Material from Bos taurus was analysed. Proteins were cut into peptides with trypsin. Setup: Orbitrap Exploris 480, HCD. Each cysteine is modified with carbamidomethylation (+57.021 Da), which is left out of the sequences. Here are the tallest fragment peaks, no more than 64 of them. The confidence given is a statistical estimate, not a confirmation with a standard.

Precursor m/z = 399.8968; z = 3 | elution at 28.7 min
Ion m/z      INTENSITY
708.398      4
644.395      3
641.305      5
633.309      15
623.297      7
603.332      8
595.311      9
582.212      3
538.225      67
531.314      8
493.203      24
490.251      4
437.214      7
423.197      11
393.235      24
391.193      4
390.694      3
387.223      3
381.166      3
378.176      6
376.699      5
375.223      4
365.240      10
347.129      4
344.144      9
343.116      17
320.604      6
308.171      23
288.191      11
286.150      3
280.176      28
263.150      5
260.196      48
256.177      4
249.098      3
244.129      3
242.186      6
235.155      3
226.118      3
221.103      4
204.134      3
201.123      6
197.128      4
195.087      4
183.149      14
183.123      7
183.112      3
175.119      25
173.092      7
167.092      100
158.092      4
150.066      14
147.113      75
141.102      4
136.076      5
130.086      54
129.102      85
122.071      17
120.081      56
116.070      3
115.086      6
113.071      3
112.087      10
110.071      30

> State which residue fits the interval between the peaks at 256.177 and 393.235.
Observed 137.058, residue mass 137.059, matched to histidine (H).

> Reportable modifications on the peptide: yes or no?
Yes. Present: oxidation on M8.

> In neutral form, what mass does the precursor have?
First m/z − 1.00728, then × 3: 1196.669 Da.

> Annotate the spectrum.
immonium H	110.07
immonium R-NH3	112.09
b2-NH3++	120.08
y1-H2O	129.10
y1-NH3	130.09
y1	147.11
y2-H2O	242.19
b2	256.18
y2	260.20
a3	365.24
b3-H2O	375.22
b7-H2O++	387.22
b3	393.24
y5-CH4SO	531.31
y5	595.31
y6-CH4SO	644.40
y6	708.40

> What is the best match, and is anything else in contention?
RVHPISTM[Oxidation]IK
Confidence: high, 99%

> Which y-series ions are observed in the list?
y1, y2, y5 and y6.

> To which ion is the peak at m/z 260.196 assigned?
The ion at m/z 260.196 is y2, corresponding to the last 2 residues (IK), charge 1+.

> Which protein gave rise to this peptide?
L-lactate dehydrogenase A chain (LDHA, P19858), residues 269 to 278; number of other genes with the same peptide: 1.

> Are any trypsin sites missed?
After R1; 1 in total.